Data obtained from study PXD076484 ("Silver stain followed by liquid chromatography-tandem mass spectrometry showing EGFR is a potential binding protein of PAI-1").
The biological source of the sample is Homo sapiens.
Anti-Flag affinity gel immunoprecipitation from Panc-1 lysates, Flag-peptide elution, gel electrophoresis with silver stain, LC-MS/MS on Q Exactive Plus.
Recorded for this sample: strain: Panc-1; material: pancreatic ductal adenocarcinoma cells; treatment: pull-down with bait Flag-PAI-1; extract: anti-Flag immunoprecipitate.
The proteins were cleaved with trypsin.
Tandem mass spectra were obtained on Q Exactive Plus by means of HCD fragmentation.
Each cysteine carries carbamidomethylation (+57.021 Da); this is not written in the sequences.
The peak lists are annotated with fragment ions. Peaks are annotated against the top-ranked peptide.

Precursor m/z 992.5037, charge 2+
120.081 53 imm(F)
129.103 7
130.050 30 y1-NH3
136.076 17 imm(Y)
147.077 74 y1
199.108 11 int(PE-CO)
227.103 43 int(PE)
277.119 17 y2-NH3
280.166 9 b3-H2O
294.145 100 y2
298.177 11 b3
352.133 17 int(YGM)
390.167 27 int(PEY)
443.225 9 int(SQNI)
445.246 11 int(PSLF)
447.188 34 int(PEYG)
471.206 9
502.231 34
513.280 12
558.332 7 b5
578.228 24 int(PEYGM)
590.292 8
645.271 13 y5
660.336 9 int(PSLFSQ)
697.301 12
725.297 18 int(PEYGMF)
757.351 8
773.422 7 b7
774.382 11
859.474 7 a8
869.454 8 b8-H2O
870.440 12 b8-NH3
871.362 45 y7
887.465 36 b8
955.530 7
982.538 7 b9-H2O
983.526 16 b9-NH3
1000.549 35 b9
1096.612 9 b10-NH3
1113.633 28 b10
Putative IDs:
#1 LPSLFSQNIIPEYGMFQ (high)
Molecular formula: C93H138N20O26S
Precursor error: +5.9 ppm
Bond coverage: 9 of 16
Organism: Homo sapiens
Precursor neutral mass: 1982.993 Da
Peptide ends: one end was not made by the enzyme